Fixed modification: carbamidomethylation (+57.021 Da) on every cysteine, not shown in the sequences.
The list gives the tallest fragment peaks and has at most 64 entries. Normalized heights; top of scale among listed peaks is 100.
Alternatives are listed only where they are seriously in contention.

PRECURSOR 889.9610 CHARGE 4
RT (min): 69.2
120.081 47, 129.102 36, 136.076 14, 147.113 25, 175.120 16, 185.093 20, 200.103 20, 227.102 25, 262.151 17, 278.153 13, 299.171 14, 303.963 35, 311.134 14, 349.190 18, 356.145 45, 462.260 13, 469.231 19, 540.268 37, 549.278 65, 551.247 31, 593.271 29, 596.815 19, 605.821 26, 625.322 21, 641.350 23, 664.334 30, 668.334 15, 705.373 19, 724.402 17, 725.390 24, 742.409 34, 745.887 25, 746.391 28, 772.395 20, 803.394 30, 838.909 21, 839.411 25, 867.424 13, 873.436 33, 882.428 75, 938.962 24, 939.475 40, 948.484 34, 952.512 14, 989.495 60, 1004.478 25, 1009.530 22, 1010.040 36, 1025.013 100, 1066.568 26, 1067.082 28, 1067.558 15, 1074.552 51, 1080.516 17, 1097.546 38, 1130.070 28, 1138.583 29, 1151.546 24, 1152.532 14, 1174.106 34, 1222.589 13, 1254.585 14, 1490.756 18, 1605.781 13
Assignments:
| m/z | ion |
|---|---|
| 147.113 | y1 |
| 278.153 | y2 |
| 349.190 | y3 |
| 551.247 | y5 |
| 664.334 | y6 |
| 948.484 | y9 |
| 1490.756 | y14 |
| 745.887 | y14²⁺ |
| 1605.781 | y15 |
| 803.394 | y15²⁺ |
| 838.909 | y16²⁺ |
| 882.428 | y17²⁺ |
| 938.962 | y18²⁺ |
| 989.495 | y19²⁺ |
| 1025.013 | y20²⁺ |
| 1074.552 | y21²⁺ |
| 1138.583 | y22²⁺ |
| 1174.106 | y23²⁺ |
| 742.409 | b7 |
| 1097.546 | b10 |
| 549.278 | b10²⁺ |
| 605.821 | b11²⁺ |
| 705.373 | b13²⁺ |
| 129.102 | y1-H2O |
| 1130.070 | y22-NH3²⁺ |
| 262.151 | b5-NH3²⁺ |
| 724.402 | b7-H2O |
| 725.390 | b7-NH3 |
| 1080.516 | b10-NH3 |
| 540.268 | b10-H2O²⁺ |
| 596.815 | b11-H2O²⁺ |
| 746.391 | b14-NH3²⁺ |
| 200.103 | AQ internal |
| 227.102 | PE internal |
| 299.171 | AQV internal |
| 356.145 | PEE internal |
| 469.231 | PEEI internal |
| 625.322 | PVTTPE internal |
| 839.411 | y16²⁺ M+1 |
Rank 1: QSKPVTTPEEIAQVATISAN[+0.9840]GDKEIGNIISDAMK (confident)
Formula: C151H254N40O56S
Precursor error: +4.8 ppm
Backbone bonds with an ion: 18 of 33
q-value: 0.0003
Protein match: 60 kDa heat shock protein, mitochondrial (HSPD1, P10809)
Measured neutral mass: 3555.815 Da
Order not fixed by the main ion series: Q1-T7, P8-E10, G21-I25, G26-I28, S30-D31

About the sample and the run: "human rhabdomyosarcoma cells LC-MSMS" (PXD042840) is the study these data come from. Sample source (organism): Homo sapiens. Experimental condition: run type: blank. The digesting enzyme was trypsin. These are HCD spectra acquired on Q Exactive HF.